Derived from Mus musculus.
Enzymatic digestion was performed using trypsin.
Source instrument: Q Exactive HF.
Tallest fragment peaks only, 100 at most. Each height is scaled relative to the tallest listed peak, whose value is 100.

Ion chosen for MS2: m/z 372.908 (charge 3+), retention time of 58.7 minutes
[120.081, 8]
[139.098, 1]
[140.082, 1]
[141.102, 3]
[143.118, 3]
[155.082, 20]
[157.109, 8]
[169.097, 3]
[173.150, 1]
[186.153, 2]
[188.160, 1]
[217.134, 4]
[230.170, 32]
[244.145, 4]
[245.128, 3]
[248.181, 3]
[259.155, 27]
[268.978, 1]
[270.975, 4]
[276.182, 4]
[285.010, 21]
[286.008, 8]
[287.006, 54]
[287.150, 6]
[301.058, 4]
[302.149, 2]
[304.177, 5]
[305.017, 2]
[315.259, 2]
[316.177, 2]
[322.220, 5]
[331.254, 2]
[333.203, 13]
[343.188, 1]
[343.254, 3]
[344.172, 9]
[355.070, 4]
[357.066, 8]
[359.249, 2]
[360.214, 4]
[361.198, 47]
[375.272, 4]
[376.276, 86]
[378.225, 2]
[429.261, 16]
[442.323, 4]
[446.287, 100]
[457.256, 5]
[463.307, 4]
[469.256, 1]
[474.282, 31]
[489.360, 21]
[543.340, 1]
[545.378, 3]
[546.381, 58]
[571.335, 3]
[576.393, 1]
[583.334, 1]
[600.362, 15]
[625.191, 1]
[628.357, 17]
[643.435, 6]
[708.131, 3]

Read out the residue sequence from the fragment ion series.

Precursor m/z = 372.908, charge = 3+, neutral mass = 1115.702 Da.

y ladder (C-terminus first), start = water + proton (19.018):
y1 376.276: +357.258 = K(+229.16)
y2 489.360: +113.084 = L/I
y3 546.381: +57.021 = G
y4 643.435: +97.054 = P
Delta mass, final y ion to intact peptide (MH+): 473.27 = residues not identified by this step

Series: b; read from: N-terminus; start: a proton (1.007):
b2 304.177: +303.170 = possibly F + R
b3 361.198: +57.021 = G
b4 474.282: +113.084 = L/I
b5 571.335: +97.053 = P
b6 628.357: +57.022 = G
From the last b ion to the whole peptide (MH+ - H2O): 470.34 = possibly K(+229.16) + L/I

Combined: {303.170}GLPGLK(tmt). These steps give only the mass of each gap. Leu and Ile weigh the same, so both are written L.

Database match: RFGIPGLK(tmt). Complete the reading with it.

RF accounts for the 303.170 gap (calc. 303.170).
Peptide mass: 1115.702 Da (calculated).

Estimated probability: 0.99
Assigned peaks:
a4: 446.287
y1: 376.276
y3: 546.381
b3: 361.198
whole tag: 230.170
b4: 474.282
y2: 489.360
internal-PG: 155.082
b6: 628.357
a6: 600.362
a3: 333.203
b3-NH3: 344.172
immonium F: 120.081
b2-NH3: 287.150
y4: 643.435
b2: 304.177
b4-NH3: 457.256
y4++: 322.220
a2: 276.182
b5: 571.335
y1-NH3: 359.249
b3-H2O: 343.188
a5: 543.340